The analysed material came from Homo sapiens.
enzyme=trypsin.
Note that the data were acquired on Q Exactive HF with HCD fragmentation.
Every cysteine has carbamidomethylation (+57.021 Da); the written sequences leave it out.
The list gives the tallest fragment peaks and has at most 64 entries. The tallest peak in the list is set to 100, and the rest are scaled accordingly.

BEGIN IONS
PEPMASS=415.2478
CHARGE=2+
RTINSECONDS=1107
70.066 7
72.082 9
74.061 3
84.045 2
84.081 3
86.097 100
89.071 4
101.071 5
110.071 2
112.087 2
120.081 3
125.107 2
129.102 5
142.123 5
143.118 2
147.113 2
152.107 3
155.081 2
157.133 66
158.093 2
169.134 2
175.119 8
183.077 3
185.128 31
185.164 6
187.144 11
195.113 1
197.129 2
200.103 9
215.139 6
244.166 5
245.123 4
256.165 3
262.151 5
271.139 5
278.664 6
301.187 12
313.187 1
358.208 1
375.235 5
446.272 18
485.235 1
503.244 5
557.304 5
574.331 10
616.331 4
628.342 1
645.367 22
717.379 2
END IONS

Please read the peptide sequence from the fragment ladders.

Precursor m/z 415.2478 at 2+ works out to 828.481 Da neutral mass.

With water plus a proton (19.018) as the starting point, the y ladder from the C-terminus reads:
y1 175.119: +156.101 = R
y2 262.151: +87.032 = S
y3 375.235: +113.084 = L/I
y4 446.272: +71.037 = A
y5 574.331: +128.059 = Q
y6 645.367: +71.036 = A
Remaining mass between the last y ion and MH+: 184.12 = possibly A + L/I (order not shown)

For the b series, read from the N-terminus and start from a proton (1.007):
b2 185.128: +184.121 = possibly A + L/I (order not shown)
b3 256.165: +71.037 = A

That gives {184.121}AQALSR; these steps do not settle the rest. L = Leu or Ile.

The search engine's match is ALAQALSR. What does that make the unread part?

184.121 = AL (calculated 184.121)
Calculated mass 828.482 Da; observed 828.481 Da.

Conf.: 99%
Ions assigned:
175.119,y1
262.151,y2
375.235,y3
446.272,y4
574.331,y5
645.367,y6
185.128,b2
256.165,b3
158.093,y1-NH3
245.123,y2-NH3
358.208,y3-NH3
557.304,y5-NH3
278.664,y5-H2O(2+)
628.342,y6-NH3
157.133,a2
200.103,int AQ
271.139,int AQA
313.187,int LAQ
84.045,immonium Q-NH3
86.097,immonium L/I
101.071,immonium Q
112.087,immonium R-NH3